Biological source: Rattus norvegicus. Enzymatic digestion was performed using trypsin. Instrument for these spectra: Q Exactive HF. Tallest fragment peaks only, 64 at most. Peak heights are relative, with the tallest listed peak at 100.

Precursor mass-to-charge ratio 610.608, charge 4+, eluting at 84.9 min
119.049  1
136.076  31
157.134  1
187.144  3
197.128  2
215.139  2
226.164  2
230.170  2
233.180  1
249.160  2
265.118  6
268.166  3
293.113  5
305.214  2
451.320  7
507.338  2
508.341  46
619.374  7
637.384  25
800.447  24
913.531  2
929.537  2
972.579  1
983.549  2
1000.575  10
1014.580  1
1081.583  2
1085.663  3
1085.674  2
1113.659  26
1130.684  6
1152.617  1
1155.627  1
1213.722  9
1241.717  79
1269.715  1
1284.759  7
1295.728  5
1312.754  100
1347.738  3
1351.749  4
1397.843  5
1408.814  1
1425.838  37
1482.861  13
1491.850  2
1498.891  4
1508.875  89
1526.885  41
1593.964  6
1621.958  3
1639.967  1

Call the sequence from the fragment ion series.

Precursor m/z = 610.608, charge = 4+, neutral mass = 2438.403 Da.

From a start of water plus a proton (19.018), the y ions read from the C-terminal end:
y1 451.320: +432.302 = K(+304.21)
y2 508.341: +57.021 = G
y3 637.384: +129.043 = E
y4 800.447: +163.063 = Y
y5 913.531: +113.084 = L/I
y6 1014.580: +101.049 = T
From the last y ion up to MH+: 1424.83 = residues not identified by this step

Stepping through the b ions from the N-terminus, beginning from a proton (1.007):
b ion 929.537: +928.530 = residues not identified by this step
b ion 1000.575: +71.038 = A
b ion 1113.659: +113.084 = L/I
b ion 1241.717: +128.058 = Q
b ion 1312.754: +71.037 = A
b ion 1425.838: +113.084 = L/I
b ion 1526.885: +101.047 = T
b ion 1639.967: +113.082 = L/I

So far the sequence reads [928.530]ALQALTLYEGK[+304.2071], with masses in place of the unread parts. Any L could be I.

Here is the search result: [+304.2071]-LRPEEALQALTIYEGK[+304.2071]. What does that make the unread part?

The gap of 928.530 is [+304.2071]-LRPEE, calculated 928.530.
The peptide's calculated mass is 2438.403 Da.

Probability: 99%
Fragment matches: b9 at 1312.754, b11-18 at 1508.875, b8 at 1241.717, y2 at 508.341, b11 at 1526.885, b10 at 1425.838, immonium Y at 136.076, b7 at 1113.659, y3 at 637.384, y4 at 800.447, b6 at 1000.575, a8 at 1213.722, a9 at 1284.759, y3-18 at 619.374, y1 at 451.320, int(YE-28) at 265.118, a10 at 1397.843, int(YE) at 293.113, b9-17 at 1295.728, a11 at 1498.891, a7 at 1085.663, int(LT-28) at 187.144, b12-18 at 1621.958, y5 at 913.531, int(LT-18) at 197.128, int(LT) at 215.139, b5 at 929.537, whole tag at 305.214, b6-17 at 983.549, y1^2 at 226.164, y6 at 1014.580, a6 at 972.579, b10-17 at 1408.814, b12 at 1639.967